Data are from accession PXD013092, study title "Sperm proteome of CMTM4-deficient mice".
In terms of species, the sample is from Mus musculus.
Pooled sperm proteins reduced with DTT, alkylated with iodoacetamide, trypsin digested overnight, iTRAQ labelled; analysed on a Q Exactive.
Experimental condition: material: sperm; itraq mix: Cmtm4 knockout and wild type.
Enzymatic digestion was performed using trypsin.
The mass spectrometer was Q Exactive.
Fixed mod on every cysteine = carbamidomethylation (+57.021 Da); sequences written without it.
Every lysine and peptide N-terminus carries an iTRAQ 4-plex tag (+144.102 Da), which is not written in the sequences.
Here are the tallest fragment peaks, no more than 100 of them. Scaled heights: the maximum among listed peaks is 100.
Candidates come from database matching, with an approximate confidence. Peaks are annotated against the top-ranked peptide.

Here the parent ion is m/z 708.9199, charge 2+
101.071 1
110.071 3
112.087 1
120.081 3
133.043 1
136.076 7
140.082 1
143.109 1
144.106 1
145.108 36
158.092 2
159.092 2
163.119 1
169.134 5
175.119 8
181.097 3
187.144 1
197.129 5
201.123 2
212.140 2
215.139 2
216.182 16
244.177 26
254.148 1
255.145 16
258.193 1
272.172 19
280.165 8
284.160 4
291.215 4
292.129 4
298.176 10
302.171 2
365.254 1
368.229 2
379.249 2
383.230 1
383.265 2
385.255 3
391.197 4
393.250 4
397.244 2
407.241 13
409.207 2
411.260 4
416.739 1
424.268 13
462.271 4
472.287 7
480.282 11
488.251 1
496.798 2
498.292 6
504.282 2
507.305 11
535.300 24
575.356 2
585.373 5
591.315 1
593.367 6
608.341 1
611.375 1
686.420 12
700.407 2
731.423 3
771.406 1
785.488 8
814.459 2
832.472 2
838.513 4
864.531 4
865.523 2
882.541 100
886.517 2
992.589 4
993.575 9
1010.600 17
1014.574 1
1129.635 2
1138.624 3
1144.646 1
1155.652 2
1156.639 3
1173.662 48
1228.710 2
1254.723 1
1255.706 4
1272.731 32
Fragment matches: 101.071 -> imm Q, 112.087 -> imm R-NH3, 136.076 -> imm Y, 145.108 -> cleaved tag, 158.092 -> y1-NH3, 169.134 -> int PV-CO, 175.119 -> y1, 187.144 -> int TI-CO, 197.129 -> int PV, 201.123 -> int VT, 215.139 -> int TI, 216.182 -> a1, 244.177 -> b1, 255.145 -> y2-NH3, 272.172 -> y2, 280.165 -> int PVT-H2O, 284.160 -> int TIS-H2O, 292.129 -> int YQ, 298.176 -> int PVT, 302.171 -> int TIS, 368.229 -> y3-NH3, 379.249 -> a2, 385.255 -> y3, 393.250 -> y7++, 407.241 -> b2, 411.260 -> int PVTI, 472.287 -> y4, 488.251 -> int YQPV, 496.798 -> y9-H2O++, 498.292 -> int PVTIS, 507.305 -> a3, 535.300 -> b3, 585.373 -> y5, 611.375 -> int PVTISI, 686.420 -> y6, 700.407 -> precursor-NH3++, 731.423 -> b5, 785.488 -> y7, 814.459 -> b6-H2O, 832.472 -> b6, 864.531 -> y8-H2O, 882.541 -> y8, 992.589 -> y9-H2O, 993.575 -> y9-NH3, 1010.600 -> y9, 1014.574 -> b8-H2O, 1155.652 -> y10-H2O, 1156.639 -> y10-NH3, 1173.662 -> y10
Best match: VYQPVTISIPR
Estimated confidence: 99%
Mods: only the fixed ones | Formula: C63[13C]3H109N16[15N]O17 | Precursor error: -0.4 ppm | Share of listed intensity explained: 78% | Bond coverage: 10 of 10 | Organism: Mus musculus | Residues the ladder does not order: none